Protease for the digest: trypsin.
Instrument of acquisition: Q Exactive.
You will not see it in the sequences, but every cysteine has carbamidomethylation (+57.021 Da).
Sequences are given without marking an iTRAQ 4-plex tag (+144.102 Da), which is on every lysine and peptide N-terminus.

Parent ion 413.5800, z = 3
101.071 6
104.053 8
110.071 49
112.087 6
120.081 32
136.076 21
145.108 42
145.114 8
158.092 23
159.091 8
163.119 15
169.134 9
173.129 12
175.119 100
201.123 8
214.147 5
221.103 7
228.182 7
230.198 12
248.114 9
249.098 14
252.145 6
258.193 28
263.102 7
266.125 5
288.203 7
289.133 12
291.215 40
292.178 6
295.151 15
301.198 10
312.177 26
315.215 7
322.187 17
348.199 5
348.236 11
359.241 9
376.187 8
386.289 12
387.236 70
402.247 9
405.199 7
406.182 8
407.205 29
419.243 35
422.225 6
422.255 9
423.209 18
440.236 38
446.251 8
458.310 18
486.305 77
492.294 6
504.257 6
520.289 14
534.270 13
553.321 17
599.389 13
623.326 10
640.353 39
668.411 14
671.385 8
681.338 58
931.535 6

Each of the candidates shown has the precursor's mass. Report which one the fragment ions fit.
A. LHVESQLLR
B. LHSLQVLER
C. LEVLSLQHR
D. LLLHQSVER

LEVLSLQHR, labeled C. Ion matches (b and y): 3 for A, 2 for B, 9 for C and 2 for D.

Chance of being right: 0.90
Fragment annotation:
imm Q: 101.07
imm H: 110.07
imm R-NH3: 112.09
tag ion: 145.11
y1-NH3: 158.09
internal-LS-CO: 173.13
y1: 175.12
internal-LS: 201.12
a1: 230.20
b1: 258.19
internal-QH: 266.13
y2-NH3: 295.15
y2: 312.18
a2: 359.24
b2: 387.24
y3-H2O: 422.23
y3-NH3: 423.21
y3: 440.24
a3: 458.31
b3: 486.31
y4: 553.32
b4: 599.39
y5-NH3: 623.33
y5: 640.35
b5-H2O: 668.41